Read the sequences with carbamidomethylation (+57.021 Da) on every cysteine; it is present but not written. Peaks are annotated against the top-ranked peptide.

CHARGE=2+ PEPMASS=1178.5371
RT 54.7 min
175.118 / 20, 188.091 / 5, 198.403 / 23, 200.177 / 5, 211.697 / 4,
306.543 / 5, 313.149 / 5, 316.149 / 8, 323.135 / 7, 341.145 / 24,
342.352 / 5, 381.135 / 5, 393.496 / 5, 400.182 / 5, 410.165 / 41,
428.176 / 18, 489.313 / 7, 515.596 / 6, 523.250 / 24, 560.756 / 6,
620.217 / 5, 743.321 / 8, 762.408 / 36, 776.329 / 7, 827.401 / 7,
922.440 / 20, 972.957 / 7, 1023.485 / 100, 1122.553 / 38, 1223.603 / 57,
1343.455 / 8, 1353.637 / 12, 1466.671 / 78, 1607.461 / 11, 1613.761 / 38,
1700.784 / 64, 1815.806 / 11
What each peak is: [(175.118, "y1"), (489.313, "y4"), (762.408, "y7"), (922.440, "y8"), (1023.485, "y9"), (1122.553, "y10"), (1223.603, "y11"), (1613.761, "y14"), (1700.784, "y15"), (1815.806, "y16"), (341.145, "b4"), (428.176, "b5"), (743.321, "b8"), (323.135, "b4-H2O"), (410.165, "b5-H2O"), (523.250, "b6-H2O"), (313.149, "a4"), (400.182, "a5"), (316.149, "internal SLD")]
Top hit: (pyro)-QASASLDSFNETVTCGSESVKR
Chance of being right: 99%
PTMs: cyclisation to pyroglutamate on the N-terminus
Chemical formula: C96H154N28O39S
Explained intensity: 72%
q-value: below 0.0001
Source protein: Mucin-5AC-like (G4VSD6)
Neutral mass: 2355.060 Da

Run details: The biological source of the sample is Schistosoma mansoni. Sample conditions: material: esophageal fragment of adult worm; time: adult, 45 days after mouse infection. The proteins were cleaved with trypsin. Analysis was carried out on Q Exactive HF.